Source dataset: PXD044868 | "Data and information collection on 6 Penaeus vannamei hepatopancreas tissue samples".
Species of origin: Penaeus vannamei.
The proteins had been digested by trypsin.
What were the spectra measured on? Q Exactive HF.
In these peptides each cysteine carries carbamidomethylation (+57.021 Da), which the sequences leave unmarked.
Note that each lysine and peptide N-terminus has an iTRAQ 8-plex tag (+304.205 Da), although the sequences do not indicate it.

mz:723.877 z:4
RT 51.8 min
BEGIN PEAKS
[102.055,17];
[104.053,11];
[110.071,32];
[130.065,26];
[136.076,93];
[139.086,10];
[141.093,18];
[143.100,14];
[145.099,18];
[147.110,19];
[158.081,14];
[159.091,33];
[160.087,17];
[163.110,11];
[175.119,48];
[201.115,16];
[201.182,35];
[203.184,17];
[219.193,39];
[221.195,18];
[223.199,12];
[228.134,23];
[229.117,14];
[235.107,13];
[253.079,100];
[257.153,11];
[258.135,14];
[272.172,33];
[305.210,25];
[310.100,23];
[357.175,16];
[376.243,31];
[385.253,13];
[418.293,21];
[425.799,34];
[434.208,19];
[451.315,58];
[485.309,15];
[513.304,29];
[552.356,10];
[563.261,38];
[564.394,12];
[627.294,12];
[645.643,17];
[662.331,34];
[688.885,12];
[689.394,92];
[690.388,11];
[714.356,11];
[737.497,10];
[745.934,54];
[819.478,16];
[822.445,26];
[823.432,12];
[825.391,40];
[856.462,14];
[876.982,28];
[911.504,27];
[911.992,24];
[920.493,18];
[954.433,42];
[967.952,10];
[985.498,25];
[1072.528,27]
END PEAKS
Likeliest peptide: KLPEEGDLFDSVEYVEMQR [99%]
Modifications: only the fixed ones; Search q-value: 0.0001; Precursor neutral mass: 2891.479 Da
Fragment matches:
175.119 → y1
563.261 → y4
662.331 → y5
825.391 → y6
954.433 → y7
425.799 → b2^2
689.394 → b7^2
745.934 → b8^2
819.478 → b9^2
876.982 → b10^2
920.493 → b11^2
911.504 → b11-18^2
911.992 → b11-17^2
102.055 → Imm-E
104.053 → Imm-M
136.076 → Imm-Y
305.210 → intact tag